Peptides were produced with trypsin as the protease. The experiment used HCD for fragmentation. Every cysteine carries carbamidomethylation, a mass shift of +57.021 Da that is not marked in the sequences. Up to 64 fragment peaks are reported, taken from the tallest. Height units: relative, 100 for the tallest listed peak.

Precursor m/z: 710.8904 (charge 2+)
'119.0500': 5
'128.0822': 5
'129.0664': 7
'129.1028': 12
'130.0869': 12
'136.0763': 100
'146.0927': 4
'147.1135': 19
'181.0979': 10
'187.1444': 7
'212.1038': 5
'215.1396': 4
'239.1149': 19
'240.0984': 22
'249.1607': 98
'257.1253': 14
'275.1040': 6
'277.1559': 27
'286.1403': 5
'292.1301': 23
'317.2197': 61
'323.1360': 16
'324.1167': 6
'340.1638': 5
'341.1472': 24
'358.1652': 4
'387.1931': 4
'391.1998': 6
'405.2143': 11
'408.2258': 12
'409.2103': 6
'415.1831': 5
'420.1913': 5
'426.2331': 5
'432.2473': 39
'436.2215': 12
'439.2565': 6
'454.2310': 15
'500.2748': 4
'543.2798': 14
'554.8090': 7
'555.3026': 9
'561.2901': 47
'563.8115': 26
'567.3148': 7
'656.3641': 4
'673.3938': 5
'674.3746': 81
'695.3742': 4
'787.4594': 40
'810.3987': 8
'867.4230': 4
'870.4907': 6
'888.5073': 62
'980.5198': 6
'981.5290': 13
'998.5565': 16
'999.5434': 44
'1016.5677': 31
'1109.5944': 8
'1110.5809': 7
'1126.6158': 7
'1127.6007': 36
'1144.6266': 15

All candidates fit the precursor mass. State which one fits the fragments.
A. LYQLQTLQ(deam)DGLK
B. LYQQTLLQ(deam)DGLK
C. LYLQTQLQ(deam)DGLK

Chosen: B (LYQQTLLQ(deam)DGLK). Matched fragment ions of the b and y series: 9 for A, 11 for B and 7 for C.

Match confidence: 0.99
Labelled peaks: 136.08 (imm(Y)); 249.16 (a2); 674.37 (y6); 888.51 (y8); 317.22 (y3); 561.29 (y5); 999.54 (y9-NH3); 787.46 (y7); 432.25 (y4); 1127.60 (y10-NH3); 1016.57 (y9); 277.16 (b2); 563.81 (y10-H2O++); 292.13 (int(YQ)); 147.11 (y1); 998.56 (y9-H2O); 1144.63 (y10); 257.13 (int(QQ)); 543.28 (y5-H2O); 129.10 (y1-H2O); 130.09 (y1-NH3); 405.21 (b3); 187.14 (int(TL-CO)); 1126.62 (y10-H2O); 870.49 (y8-H2O); 415.18 (int(LQ(deam)DG)); 420.19 (int(YQQ)); 286.14 (int(DGL)); 215.14 (int(TL)); 358.17 (int(LQ(deam)D)); 500.27 (y9-NH3++); 656.36 (y6-H2O)